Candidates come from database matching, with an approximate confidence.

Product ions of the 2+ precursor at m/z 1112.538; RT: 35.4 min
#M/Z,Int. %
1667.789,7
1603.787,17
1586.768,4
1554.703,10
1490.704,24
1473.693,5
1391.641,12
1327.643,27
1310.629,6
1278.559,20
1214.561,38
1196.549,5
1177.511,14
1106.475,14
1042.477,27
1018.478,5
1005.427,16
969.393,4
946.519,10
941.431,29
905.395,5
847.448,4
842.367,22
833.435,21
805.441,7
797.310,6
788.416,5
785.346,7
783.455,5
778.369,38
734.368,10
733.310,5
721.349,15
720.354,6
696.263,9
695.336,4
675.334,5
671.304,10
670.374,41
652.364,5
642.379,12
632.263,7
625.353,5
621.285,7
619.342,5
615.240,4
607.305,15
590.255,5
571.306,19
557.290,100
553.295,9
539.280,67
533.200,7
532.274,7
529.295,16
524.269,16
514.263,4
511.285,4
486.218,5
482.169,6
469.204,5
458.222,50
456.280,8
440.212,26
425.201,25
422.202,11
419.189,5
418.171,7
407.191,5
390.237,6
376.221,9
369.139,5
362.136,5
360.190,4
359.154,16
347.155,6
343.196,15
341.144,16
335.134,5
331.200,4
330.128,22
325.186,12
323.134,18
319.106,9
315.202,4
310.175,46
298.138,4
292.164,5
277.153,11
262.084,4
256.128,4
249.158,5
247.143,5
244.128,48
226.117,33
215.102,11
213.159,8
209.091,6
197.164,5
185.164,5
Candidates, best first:
1. VDDKVLYLTATYGNM[+15.9949]VDYK - 0.99
Formula: C100H154N22O33S
Share of listed intensity explained: 76%
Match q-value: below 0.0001
Source protein: Pyrrolo-quinoline quinone repeat domain-containing protein (Fjoh_0237, A5FNF3)
Precursor neutral mass: 2223.061 Da
Order taken from the database: V1-D2, Y18-K19
Peak identities:
m/z 557.290: b5
m/z 539.280: b5-H2O
m/z 458.222: b4
m/z 244.128: int. DK
m/z 310.175: y2
m/z 670.374: b6
m/z 778.369: y7-CH4SO
m/z 1214.561: y11-CH4SO
m/z 941.431: y8-CH4SO
m/z 1042.477: y9-CH4SO
m/z 1327.643: y12-CH4SO
m/z 440.212: b4-H2O
m/z 425.201: y3
m/z 1490.704: y13-CH4SO
m/z 330.128: b3
m/z 842.367: y7
m/z 833.435: b7
m/z 1278.559: y11
m/z 1603.787: y14-CH4SO
m/z 524.269: y4
m/z 529.295: a5
m/z 1005.427: y8
m/z 359.154: int. DDK
m/z 721.349: y6-CH4SO
m/z 343.196: int. DKV
m/z 607.305: y5-CH4SO
m/z 1106.475: y9
m/z 1177.511: y10
m/z 1391.641: y12
m/z 642.379: a6
m/z 277.153: int. LY
m/z 215.102: b2
m/z 671.304: y5
m/z 946.519: b8
m/z 1554.703: y13
m/z 376.221: int. VLY
m/z 319.106: int. GNM[+15.9949]
m/z 213.159: int. VL
m/z 456.280: int. DKVL
m/z 785.346: y6
m/z 1667.789: y14
m/z 805.441: a7
m/z 418.171: int. GNM[+15.9949]V
m/z 390.237: int. LYL
m/z 482.169: int. YGNM[+15.9949]
m/z 335.134: int. YGN
m/z 362.136: int. M[+15.9949]VD
m/z 292.164: y2-H2O
m/z 249.158: int. LY-CO
m/z 652.364: b6-H2O
m/z 407.191: y3-H2O
m/z 185.164: int. VL-CO
m/z 262.084: int. NM[+15.9949]

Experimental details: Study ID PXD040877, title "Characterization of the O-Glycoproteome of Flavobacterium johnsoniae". The sample analysed here came from Flavobacterium johnsoniae UW101. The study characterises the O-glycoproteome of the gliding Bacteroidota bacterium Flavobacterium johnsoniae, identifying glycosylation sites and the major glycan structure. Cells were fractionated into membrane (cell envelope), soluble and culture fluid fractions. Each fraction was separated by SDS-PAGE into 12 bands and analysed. The sample: strain: UW101; material: soluble fraction; extract: SDS-PAGE gel bands, trypsin digest. Protease: trypsin. Which instrument? Orbitrap Fusion Lumos.